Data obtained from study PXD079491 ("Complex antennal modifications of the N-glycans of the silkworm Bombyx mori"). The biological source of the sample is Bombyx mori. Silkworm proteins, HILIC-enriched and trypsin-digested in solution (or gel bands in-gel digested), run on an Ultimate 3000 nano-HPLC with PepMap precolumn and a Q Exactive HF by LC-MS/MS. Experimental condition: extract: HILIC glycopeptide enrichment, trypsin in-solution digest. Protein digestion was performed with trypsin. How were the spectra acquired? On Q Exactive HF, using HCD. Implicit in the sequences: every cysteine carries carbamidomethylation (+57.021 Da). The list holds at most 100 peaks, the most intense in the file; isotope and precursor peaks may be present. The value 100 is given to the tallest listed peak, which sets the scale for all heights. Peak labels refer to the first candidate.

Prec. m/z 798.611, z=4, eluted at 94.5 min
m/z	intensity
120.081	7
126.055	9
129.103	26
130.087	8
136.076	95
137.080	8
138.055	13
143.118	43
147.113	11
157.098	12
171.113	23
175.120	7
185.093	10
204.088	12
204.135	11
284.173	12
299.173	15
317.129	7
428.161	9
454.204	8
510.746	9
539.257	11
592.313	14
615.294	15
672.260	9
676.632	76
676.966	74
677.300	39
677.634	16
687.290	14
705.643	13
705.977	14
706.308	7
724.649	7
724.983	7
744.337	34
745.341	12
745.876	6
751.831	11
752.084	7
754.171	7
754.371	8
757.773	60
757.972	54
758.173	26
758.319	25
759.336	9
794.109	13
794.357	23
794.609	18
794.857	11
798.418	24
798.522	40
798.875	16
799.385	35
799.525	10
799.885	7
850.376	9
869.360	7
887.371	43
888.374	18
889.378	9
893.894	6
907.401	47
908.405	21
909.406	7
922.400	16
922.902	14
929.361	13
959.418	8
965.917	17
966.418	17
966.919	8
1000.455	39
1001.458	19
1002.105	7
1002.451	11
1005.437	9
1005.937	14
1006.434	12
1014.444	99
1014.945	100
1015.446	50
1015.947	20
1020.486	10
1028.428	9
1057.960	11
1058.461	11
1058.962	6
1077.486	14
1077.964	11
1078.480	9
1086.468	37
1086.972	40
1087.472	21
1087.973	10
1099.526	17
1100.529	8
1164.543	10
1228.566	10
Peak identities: 147.113 y1 +K | 284.173 y2 +H | 687.290 y5 +CNE | 887.371 y7 +EA | 1000.455 y8 +I | 1099.526 y9 +V | 1228.566 y10 +E | 850.376 y14^2 | 893.894 y15^2 +S | 922.400 y16^2 +G | 965.917 y17^2 +S | 1014.444 y18^2 +P | 676.632 y18^3 | 1057.960 y19^2 +S | 705.643 y19^3 | 1086.468 y20^2 +G | 724.649 y20^3 | 171.113 b2 +AV | 299.173 b3 +Q | 615.294 b6 +CGV | 744.337 b7 +E | 907.401 b8 +Y | 1020.486 b9 +I | 1164.543 b11 +GS | 129.103 y1-18 | 130.087 y1-17 | 869.360 y7-18 | 1005.437 y18-18^2 | 1005.937 y18-17^2 | 1077.964 y20-17^2 | 143.118 a2 | 794.109 prec-18^4 | 794.357 prec-17^4 | 157.098 internal GV | 185.093 internal SP | 317.129 internal CGV | 136.076 Imm-Y | 137.080 Imm-Y isotope | 676.966 y18^3 isotope | 677.300 y18^3 2nd isotope | 677.634 y18^3 3rd isotope | 705.977 y19^3 isotope | 706.308 y19^3 2nd isotope | 724.983 y20^3 isotope | 745.341 b7 isotope | 794.609 prec-17^4 isotope | 794.857 prec-17^4 2nd isotope | 888.374 y7 isotope | 889.378 y7 2nd isotope | 908.405 b8 isotope | 909.406 b8 2nd isotope | 922.902 y16^2 isotope | 966.418 y17^2 isotope | 966.919 y17^2 2nd isotope | 1001.458 y8 isotope | 1006.434 y18-17^2 isotope | 1014.945 y18^2 isotope | 1015.446 y18^2 2nd isotope | 1015.947 y18^2 3rd isotope | 1058.461 y19^2 isotope | 1058.962 y19^2 2nd isotope | 1086.972 y20^2 isotope | 1087.472 y20^2 2nd isotope | 1087.973 y20^2 3rd isotope | 1100.529 y9 isotope
Top hit: AVQCGVEYIGSPSGSNNDQEVIEACNEHK
Assignment confidence: very high
Not ruled out: n/a
Modifications: only the fixed ones; Formula: C130H203N39O51S2; Calculated monoisotopic mass: 3190.3932 Da; Explained intensity: 73%; Backbone bonds with an ion: 19 of 28; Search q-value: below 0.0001; Species: Bombyx mori; Residues the ladder does not order: A1-V2, C4-V6, N16-Q19, E23-A24, C25-E27